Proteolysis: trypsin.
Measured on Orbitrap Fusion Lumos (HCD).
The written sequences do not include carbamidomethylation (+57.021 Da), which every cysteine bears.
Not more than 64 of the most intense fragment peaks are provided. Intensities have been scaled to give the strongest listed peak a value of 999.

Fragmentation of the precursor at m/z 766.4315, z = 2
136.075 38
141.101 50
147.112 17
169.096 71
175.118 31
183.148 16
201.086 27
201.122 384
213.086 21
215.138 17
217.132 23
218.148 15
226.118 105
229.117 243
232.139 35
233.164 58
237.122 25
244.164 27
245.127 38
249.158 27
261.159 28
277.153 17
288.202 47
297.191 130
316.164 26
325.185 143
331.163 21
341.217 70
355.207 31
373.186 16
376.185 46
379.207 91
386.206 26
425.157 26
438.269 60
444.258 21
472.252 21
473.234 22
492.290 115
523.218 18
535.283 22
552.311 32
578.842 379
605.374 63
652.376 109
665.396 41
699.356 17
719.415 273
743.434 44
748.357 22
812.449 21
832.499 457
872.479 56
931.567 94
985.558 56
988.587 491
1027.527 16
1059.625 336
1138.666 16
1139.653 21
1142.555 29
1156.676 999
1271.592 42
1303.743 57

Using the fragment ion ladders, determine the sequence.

Precursor m/z 766.4315 at 2+ works out to 1530.848 Da neutral mass.

Reading from the C-terminal end, the y series starts at water plus a proton (19.018):
y1 175.118: +156.100 = R
y2 232.139: +57.021 = G
y3 379.207: +147.068 = F
y4 492.290: +113.083 = L/I
y5 605.374: +113.084 = L/I
y6 719.415: +114.041 = N
y7 832.499: +113.084 = L/I
y8 931.567: +99.068 = V
y9 988.587: +57.020 = G
y10 1059.625: +71.038 = A
y11 1156.676: +97.051 = P
y12 1303.743: +147.067 = F
Last y ion to MH+: 228.11 = a gap that may be D + L/I, or E + V, or M + P (this step gives no order)

Reading from the N-terminal end, the b series starts at a proton (1.007):
b2 229.117: +228.110 = a gap that may be D + L/I, or E + V, or M + P (this step gives no order)
b3 376.185: +147.068 = F
b4 473.234: +97.049 = P

These singly charged ions give only part of the sequence: <228.110>FPAGVLNLLFGR. L is written for L/I.

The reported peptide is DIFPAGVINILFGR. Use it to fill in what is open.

The gap of 228.110 is DI, calculated 228.111.
Calculated mass 1530.856 Da; observed 1530.848 Da.

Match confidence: confident, 99%
Ion assignments:
ion	m/z
y_1	175.118
y_2	232.139
y_3	379.207
y_4	492.290
y_5	605.374
y_6	719.415
y_7	832.499
y_8	931.567
y_9	988.587
y_10	1059.625
y_11	1156.676
y_11²⁺	578.842
y_12	1303.743
y_12²⁺	652.376
b_2	229.117
b_3	376.185
b_4	473.234
y_11-NH3	1139.653
a_2	201.122
int PA-CO	141.101
int PA	169.096
int FP-CO	217.132
int PAG	226.118
int IF-CO	233.164
int FP	245.127
int IF	261.159
int FPA	316.164
int PAGV	325.185
int INI	341.217
int FPAG	373.186
int PAGVI	438.269
int PAGVIN	552.311